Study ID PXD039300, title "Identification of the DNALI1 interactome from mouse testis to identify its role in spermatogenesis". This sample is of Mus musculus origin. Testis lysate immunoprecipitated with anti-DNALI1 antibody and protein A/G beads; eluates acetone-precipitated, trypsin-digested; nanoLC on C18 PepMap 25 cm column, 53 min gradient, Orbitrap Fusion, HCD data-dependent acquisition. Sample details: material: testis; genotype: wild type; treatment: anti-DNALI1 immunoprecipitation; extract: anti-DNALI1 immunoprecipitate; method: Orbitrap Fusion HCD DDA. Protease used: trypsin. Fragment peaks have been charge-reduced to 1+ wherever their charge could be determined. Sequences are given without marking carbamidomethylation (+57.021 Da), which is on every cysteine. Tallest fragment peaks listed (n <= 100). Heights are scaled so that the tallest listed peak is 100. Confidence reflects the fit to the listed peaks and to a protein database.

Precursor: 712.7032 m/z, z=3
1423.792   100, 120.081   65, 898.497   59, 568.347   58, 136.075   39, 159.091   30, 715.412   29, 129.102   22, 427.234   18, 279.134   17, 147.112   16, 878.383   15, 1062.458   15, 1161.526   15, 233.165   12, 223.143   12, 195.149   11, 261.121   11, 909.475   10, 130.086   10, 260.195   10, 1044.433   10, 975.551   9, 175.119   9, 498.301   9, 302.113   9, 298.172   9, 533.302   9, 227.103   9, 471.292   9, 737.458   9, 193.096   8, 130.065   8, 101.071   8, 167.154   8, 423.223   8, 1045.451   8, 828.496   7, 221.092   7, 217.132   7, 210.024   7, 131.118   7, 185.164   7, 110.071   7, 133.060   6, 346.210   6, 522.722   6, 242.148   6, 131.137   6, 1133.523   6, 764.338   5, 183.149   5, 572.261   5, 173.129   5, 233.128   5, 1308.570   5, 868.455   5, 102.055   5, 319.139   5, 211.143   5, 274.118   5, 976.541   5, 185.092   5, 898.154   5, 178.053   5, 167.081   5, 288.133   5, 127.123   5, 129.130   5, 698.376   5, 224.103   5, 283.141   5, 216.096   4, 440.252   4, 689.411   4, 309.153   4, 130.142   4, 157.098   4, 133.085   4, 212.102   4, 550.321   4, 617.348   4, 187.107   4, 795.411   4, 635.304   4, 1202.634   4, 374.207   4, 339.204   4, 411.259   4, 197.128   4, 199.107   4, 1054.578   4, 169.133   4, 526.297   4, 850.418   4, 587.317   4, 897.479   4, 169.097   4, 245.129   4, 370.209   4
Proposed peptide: CPAPNLE(-18.01)GGPSVFIFPPNIK, 0.70; alternatively CPAPNLEGGPS(-18.01)VFIFPPNIK, 0.10
Fragment annotation (first sequence):
147.112: y(1)+
260.195: y(2)+
471.292: y(4)+
568.347: y(5)+
715.412: y(6)+
828.496: y(7)+
975.551: y(8)+
764.338: b(7)+
878.383: b(9)+
1062.458: b(11)+
1161.526: b(12)+
129.102: y(1)-H2O+
130.086: y(1)-NH3+
698.376: y(6)-NH3+
635.304: b(6)-H2O+
1045.451: b(11)-NH3+
212.102: GGP internal
283.141: APN internal
309.153: PPN internal
120.081: imm F